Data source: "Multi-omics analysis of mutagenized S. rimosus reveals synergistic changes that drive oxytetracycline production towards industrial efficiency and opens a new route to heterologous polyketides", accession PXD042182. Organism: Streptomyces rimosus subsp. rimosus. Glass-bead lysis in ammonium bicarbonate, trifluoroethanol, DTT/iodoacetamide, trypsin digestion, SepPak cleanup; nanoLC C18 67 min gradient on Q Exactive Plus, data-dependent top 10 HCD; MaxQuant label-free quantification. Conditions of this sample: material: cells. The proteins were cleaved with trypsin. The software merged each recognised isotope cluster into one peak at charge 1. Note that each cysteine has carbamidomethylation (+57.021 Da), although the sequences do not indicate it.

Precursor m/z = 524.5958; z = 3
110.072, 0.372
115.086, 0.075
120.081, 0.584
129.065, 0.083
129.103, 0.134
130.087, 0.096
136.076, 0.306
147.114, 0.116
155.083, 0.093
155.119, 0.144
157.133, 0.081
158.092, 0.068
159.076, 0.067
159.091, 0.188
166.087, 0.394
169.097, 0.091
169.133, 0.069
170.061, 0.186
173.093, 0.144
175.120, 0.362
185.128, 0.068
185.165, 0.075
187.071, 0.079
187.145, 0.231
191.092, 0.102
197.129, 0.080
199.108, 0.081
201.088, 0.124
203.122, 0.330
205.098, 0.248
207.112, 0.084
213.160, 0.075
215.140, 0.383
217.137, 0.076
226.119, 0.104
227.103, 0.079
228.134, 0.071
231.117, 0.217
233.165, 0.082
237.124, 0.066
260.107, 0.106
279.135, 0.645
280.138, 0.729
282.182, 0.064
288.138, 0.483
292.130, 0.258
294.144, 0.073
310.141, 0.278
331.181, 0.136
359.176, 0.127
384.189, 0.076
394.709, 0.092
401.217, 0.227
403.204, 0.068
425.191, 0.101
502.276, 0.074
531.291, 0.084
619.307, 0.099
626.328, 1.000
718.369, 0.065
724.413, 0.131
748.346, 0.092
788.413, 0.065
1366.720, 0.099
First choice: LM[Oxidation]AAVDESIPQPER
Estimated confidence: fairly high, 90%
Not ruled out: none
Mods: oxidation on M2; Elemental formula: C66H110N18O24S; Theoretical neutral mass: 1570.7661 Da; Source protein: Elongation factor Tu (tuf2, A0ABY3Z539); Taxon: Streptomyces rimosus; Observed mass: 1570.766 Da
Fragment matches: 626.328 y5, 175.120 y1, 401.217 y3, 197.129 b2-CH4SO, 384.189 y3-NH3, 502.276 b5, 158.092 y1-NH3, 403.204 b4